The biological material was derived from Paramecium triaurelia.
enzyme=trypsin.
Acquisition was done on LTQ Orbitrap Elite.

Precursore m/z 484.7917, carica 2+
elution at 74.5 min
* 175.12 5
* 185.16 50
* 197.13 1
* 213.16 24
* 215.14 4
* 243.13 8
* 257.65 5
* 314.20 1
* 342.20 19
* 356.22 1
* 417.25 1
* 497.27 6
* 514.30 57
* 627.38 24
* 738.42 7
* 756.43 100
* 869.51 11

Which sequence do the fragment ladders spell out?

In neutral form, the 2+ precursor at m/z 484.7917 has a mass of 967.569 Da.

y series, read from the C-terminus, starting from water plus a proton (19.018):
y1 175.12: +156.10 = R
y3 417.25: +242.13 = a gap that fits E + L/I, or K + N (order open)
y4 514.30: +97.05 = P
y5 627.38: +113.08 = L/I
y6 756.43: +129.05 = E
y7 869.51: +113.08 = L/I
The whole peptide (MH+) lies 99.07 above the last y ion, matching V

The b-ion series, read from the N-terminus, with a start of 1.007 (one proton):
b2 213.16: +212.15 = a gap that fits L/I + V (order open)
b3 342.20: +129.04 = E

Together the steps give VLELP[gap 242.13]R, with each open stretch written as its mass. Read L as L or I.

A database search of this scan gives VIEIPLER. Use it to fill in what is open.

LE accounts for the 242.13 gap (calc. 242.127).
The peptide's calculated mass is 967.570 Da.

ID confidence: 99%
Labelled peaks: 175.12 y1 | 417.25 y3 | 514.30 y4 | 257.65 y4²⁺ | 627.38 y5 | 314.20 y5²⁺ | 756.43 y6 | 869.51 y7 | 213.16 b2 | 342.20 b3 | 497.27 y4-NH3 | 738.42 y6-H2O | 185.16 a2 | 215.14 IE-CO internal | 243.13 IE internal | 356.22 IEI internal